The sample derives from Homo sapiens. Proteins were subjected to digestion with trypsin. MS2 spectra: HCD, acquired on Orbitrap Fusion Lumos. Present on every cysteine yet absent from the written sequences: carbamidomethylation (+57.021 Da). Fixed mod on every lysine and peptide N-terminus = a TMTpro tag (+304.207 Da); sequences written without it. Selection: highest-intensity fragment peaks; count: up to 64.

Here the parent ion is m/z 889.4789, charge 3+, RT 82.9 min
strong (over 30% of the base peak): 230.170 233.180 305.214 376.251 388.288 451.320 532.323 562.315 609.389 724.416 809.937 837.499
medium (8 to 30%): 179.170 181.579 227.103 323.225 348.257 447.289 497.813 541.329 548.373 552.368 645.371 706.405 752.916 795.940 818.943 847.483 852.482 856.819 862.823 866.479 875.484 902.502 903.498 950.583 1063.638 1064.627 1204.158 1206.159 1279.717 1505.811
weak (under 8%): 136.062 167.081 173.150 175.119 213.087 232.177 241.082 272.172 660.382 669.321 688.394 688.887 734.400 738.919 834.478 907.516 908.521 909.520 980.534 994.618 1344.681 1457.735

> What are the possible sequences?
- AADKS[Phospho]PESQNLIDGTK (very strong, 99%)

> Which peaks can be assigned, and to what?
227.103 internal PE, 305.214 tag ion, 348.257 a1+, 376.251 b1+, 447.289 b2+, 451.320 y1+, 497.813 b4++, 532.323 b5-H3PO4++, 552.368 y2+, 562.315 b3+, 609.389 y3+, 645.371 b7-H3PO4++, 669.321 internal PESQNL, 688.887 b8-H3PO4++, 706.405 y4-H2O+, 724.416 y4+, 752.916 b9-H3PO4++, 809.937 b10-H3PO4++, 837.499 y5+, 856.819 prec-H3PO4+++, 866.479 b11-H3PO4++, 950.583 y6+, 980.534 b13-H3PO4++, 994.618 b4+, 1063.638 b5-H3PO4+, 1064.627 y7+, 1279.717 y9+, 1505.811 y11+

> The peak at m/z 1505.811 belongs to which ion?
The peak at m/z 1505.811 is assigned to y11+, which represents the last 11 residues (PESQNLIDGTK), charge 1+.

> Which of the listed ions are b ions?
b1, b2, b3 and b4.

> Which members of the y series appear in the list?
y1, y2, y3, y4, y5, y6, y7, y9 and y11.

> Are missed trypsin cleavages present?
1 left uncut: after K4.